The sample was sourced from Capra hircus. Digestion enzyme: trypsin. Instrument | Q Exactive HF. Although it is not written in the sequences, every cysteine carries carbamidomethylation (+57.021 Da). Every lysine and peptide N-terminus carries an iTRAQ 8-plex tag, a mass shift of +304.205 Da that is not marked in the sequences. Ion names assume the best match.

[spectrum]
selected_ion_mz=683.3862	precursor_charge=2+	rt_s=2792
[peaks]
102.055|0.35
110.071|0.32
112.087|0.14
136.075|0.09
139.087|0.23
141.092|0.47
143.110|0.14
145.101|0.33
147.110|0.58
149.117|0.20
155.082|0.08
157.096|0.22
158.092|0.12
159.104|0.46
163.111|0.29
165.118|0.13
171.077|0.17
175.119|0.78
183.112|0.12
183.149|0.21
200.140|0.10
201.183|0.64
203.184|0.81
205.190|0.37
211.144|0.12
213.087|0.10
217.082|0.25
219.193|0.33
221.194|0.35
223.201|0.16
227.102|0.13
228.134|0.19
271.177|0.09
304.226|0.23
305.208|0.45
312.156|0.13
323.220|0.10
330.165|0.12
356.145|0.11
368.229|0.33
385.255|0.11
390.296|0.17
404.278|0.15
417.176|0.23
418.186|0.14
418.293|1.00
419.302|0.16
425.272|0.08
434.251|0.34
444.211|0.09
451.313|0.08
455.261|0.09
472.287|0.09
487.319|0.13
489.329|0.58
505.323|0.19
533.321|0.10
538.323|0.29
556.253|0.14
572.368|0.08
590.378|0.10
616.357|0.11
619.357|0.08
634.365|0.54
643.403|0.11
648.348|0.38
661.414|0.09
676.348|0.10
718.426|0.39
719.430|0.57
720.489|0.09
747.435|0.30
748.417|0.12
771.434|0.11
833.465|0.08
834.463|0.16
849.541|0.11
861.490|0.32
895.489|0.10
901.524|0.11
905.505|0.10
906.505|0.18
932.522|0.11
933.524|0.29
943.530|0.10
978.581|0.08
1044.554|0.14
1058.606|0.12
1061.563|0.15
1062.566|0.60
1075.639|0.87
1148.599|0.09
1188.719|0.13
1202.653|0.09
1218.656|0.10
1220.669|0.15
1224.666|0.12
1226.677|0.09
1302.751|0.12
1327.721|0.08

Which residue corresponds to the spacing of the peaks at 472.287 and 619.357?
With a residue mass of 147.068, phenylalanine (F) matches the gap of 147.070.

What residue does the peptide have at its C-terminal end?
R, arginine.

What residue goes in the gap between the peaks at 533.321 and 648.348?
The peaks are 115.027 apart, matching aspartate (D) with residue mass 115.027.

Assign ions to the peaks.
[(102.055, "immonium E"), (112.087, "immonium R-NH3"), (158.092, "y1-NH3"), (175.119, "y1"), (228.134, "y4-NH3^2+"), (271.177, "y2-NH3"), (368.229, "y3-NH3"), (385.255, "y3"), (434.251, "b1"), (455.261, "y4-NH3"), (472.287, "y4"), (505.323, "a2"), (533.321, "b2"), (619.357, "y5"), (648.348, "b3"), (718.426, "y6"), (833.465, "y7"), (932.522, "y8")]

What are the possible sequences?
EVDVFSPLR
Certainty: 99%
Next best: none found

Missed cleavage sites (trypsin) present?
No missed sites.

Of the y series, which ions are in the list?
y1, y3, y4, y5, y6, y7 and y8.